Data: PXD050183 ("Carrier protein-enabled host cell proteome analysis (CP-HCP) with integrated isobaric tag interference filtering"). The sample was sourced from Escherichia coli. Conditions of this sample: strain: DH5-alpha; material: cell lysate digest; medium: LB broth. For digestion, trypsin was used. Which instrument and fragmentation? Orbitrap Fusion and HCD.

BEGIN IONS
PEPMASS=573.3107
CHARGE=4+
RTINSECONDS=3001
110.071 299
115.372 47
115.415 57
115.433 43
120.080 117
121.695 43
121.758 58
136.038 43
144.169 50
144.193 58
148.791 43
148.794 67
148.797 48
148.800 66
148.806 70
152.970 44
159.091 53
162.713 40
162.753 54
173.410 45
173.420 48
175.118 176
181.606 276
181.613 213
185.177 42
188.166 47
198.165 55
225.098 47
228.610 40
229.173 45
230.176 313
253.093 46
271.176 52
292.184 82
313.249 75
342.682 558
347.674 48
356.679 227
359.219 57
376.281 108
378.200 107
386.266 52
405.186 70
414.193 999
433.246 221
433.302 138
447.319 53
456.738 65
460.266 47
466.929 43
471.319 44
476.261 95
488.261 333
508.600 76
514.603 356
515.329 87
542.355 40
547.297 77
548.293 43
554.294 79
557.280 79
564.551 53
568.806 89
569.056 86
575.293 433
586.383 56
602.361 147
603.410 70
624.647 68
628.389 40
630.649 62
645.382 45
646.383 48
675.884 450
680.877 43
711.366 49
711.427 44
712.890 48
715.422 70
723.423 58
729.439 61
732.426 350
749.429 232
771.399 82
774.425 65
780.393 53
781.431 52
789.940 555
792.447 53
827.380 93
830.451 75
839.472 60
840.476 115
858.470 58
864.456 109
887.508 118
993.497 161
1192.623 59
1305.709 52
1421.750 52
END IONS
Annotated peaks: 110.071 = H immonium | 120.080 = F immonium | 175.118 = y1 | 225.098 = SH internal | 253.093 = HD internal | 271.176 = y2-NH3 | 347.674 = b4-H2O++ | 356.679 = b4++ | 359.219 = b1 | 405.186 = b5-H2O++ | 414.193 = b5++ | 433.246 = b7+++ | 460.266 = a2 | 476.261 = b8+++ | 488.261 = b2 | 514.603 = b9+++ | 515.329 = y4 | 547.297 = a3 | 557.280 = b3-H2O | 568.806 = precursor-H2O++++ | 569.056 = precursor-NH3++++ | 575.293 = b3 | 602.361 = y5 | 630.649 = b12+++ | 675.884 = y9++ | 715.422 = DIK[TMT6plex]E internal | 723.423 = y10-H2O++ | 732.426 = y10++ | 749.429 = y6 | 771.399 = b9++ | 781.431 = y11-NH3++ | 789.940 = y11++ | 827.380 = b5 | 858.470 = y12++ | 864.456 = y7 | 993.497 = y8
Assignment: [TMT6plex]-EESHDIK[TMT6plex]EDFSNLIR [0.99]
Mods: a TMT 6/10/11-plex tag on the N-terminus and a TMT 6/10/11-plex tag on K7 | Formula: C94[13C]8H162N24[15N]2O33 | Cleavages seen: 13 of 14 | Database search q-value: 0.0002 | Protein's organism: Escherichia coli